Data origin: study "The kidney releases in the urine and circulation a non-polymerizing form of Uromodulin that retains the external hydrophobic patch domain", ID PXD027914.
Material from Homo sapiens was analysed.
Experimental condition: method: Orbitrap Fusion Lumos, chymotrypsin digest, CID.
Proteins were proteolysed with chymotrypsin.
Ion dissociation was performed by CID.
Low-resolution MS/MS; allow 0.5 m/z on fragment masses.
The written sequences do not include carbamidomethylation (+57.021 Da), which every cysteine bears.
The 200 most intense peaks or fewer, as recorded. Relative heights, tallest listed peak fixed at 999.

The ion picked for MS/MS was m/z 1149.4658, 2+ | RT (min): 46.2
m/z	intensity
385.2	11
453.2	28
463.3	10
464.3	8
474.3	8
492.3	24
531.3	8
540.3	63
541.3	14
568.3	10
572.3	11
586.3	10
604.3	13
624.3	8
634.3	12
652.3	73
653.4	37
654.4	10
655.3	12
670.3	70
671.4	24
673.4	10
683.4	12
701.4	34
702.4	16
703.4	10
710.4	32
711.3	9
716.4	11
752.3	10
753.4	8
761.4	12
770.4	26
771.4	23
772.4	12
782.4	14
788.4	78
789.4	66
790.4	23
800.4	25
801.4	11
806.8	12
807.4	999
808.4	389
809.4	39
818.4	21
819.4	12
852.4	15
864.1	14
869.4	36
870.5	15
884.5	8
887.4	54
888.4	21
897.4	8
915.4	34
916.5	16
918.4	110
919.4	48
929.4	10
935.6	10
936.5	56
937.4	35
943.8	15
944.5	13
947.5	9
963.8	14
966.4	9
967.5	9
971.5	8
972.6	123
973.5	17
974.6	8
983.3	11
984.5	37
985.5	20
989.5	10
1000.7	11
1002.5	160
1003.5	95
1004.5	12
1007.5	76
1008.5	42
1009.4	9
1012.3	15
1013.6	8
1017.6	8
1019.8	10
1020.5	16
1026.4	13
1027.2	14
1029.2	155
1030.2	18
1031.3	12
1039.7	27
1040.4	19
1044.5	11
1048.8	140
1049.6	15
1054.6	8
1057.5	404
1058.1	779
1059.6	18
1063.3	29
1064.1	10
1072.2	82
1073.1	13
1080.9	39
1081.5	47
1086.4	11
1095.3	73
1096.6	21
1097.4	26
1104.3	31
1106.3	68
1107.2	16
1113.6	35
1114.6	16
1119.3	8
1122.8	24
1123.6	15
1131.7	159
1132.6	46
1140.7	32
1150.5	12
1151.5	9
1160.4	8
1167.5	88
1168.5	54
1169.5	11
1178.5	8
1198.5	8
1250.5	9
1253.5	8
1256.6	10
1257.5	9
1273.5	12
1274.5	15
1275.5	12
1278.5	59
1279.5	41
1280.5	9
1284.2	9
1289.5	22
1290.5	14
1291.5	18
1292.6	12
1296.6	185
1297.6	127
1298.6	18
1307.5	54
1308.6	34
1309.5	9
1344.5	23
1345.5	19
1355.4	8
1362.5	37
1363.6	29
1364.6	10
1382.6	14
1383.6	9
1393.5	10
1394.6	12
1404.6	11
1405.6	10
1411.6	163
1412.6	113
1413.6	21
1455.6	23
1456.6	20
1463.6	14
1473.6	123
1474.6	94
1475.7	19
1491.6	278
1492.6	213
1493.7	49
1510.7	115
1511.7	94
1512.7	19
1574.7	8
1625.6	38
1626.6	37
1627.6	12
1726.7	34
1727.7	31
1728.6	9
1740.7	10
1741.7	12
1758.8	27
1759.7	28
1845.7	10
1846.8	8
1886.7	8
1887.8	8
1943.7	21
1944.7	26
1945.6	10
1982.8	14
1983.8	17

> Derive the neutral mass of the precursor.
Subtract 1.00728 from the m/z and multiply the result by 2: 2296.917 Da.

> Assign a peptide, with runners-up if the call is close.
  SPGLGCTDVDECAEPGLSHCH | 99%

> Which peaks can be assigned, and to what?
807.4 [y7], 1057.5 [y19++], 808.4 [y7 iso1], 1491.6 [b14], 1296.6 [y11], 1411.6 [y12], 1002.5 [b10], 1029.2 [y18++], 1297.6 [y11 iso1], 972.6 [y17++], 1473.6 [b14-H2O], 1510.7 [y13], 1412.6 [y12 iso1], 918.4 [y8-H2O], 1003.5 [b10 iso1], 1511.7 [y13 iso1], 1474.6 [b14-H2O iso1], 1167.5 [y10], 1072.2 [b20++], 788.4 [b8], 1007.5 [y9], 540.3 [y4], 1278.5 [y11-H2O], 936.5 [y8], 1168.5 [y10 iso1], 887.4 [b9], 1008.5 [y9 iso1], 1279.5 [y11-H2O iso1], 1625.6 [y14], 984.5 [b10-H2O], 1626.6 [y14 iso1], 1362.5 [b13], 653.4 [y5], 869.4 [b9-H2O], 1113.6 [b11-H2O], 937.4 [y8 iso1], 1726.7 [y15], 710.4 [y6], 1140.7 [precursor-H2O++], 1727.7 [y15 iso1], 1363.6 [b13 iso1], 1759.7 [b17 iso1], 453.2 [y3], 1758.8 [b17], 770.4 [b8-H2O], 1344.5 [b13-H2O], 888.4 [b9 iso1], 985.5 [b10-H2O iso1], 1345.5 [b13-H2O iso1], 1114.6 [b11-H2O iso1], 870.5 [b9-H2O iso1], 541.3 [y4 iso1], 654.4 [y5 iso1], 711.3 [y6 iso1]

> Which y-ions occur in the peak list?
y3, y4, y5, y6, y7, y8, y9, y10, y11, y12, y13, y14, y15, y17, y18 and y19.